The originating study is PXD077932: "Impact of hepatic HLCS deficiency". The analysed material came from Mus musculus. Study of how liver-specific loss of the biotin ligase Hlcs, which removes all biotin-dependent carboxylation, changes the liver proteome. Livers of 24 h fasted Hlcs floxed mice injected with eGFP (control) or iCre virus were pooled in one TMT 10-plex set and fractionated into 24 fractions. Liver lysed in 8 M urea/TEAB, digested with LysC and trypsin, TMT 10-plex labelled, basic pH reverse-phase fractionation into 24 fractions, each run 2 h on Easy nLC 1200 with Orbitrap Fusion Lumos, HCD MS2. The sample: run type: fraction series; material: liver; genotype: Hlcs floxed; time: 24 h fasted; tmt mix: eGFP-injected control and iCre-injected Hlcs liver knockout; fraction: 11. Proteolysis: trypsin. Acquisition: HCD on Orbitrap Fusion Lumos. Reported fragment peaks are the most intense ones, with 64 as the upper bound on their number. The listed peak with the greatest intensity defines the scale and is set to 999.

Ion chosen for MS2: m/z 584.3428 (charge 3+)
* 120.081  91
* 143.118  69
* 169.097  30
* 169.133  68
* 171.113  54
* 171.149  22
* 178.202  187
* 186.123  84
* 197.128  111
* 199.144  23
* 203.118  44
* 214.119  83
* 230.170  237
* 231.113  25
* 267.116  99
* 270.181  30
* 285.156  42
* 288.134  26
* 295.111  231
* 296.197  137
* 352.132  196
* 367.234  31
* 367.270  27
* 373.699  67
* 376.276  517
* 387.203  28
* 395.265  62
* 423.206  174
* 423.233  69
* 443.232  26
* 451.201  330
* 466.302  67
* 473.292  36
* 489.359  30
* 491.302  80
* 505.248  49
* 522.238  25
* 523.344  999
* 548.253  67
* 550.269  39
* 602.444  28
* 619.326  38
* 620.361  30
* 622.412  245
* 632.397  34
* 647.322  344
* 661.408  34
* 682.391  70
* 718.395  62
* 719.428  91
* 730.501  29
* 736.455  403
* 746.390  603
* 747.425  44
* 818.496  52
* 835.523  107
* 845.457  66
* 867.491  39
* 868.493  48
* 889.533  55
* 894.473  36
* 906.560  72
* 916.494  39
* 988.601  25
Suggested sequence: M(+15.99)FGVPVVVAVNVFK(+229.16)
Probability: 99%
Could also be: none found
Modified residues: oxidation on M1 and a TMT 6/10/11-plex tag on K14
Elemental formula: C81[13C]4H136N17[15N]O19S
Backbone bonds with an ion: 12 of 13
Organism: Mus musculus
Peak assignments: 376.276 y1; 523.344 y2; 622.412 y3; 736.455 y4; 835.523 y5; 906.560 y6; 295.111 b2; 352.132 b3; 451.201 b4; 548.253 b5; 647.322 b6; 746.390 b7; 845.457 b8; 916.494 b9; 719.428 y4-NH3; 818.496 y5-NH3; 889.533 y6-NH3; 988.601 y7-NH3; 231.113 b2-CH4SO; 288.134 b3-CH4SO; 387.203 b4-CH4SO; 682.391 b7-CH4SO; 267.116 a2; 423.206 a4; 619.326 a6; 718.395 a7; 143.118 int. VA-CO; 169.133 int. VP-CO; 171.113 int. VA; 171.149 int. VV-CO; 186.123 int. VN-CO; 197.128 int. VP; 199.144 int. VV; 214.119 int. VN; 270.181 int. VVA; 285.156 int. AVN; 296.197 int. VPV; 395.265 int. VPVV; 466.302 int. PVVVA; 120.081 immonium F; 230.170 whole tag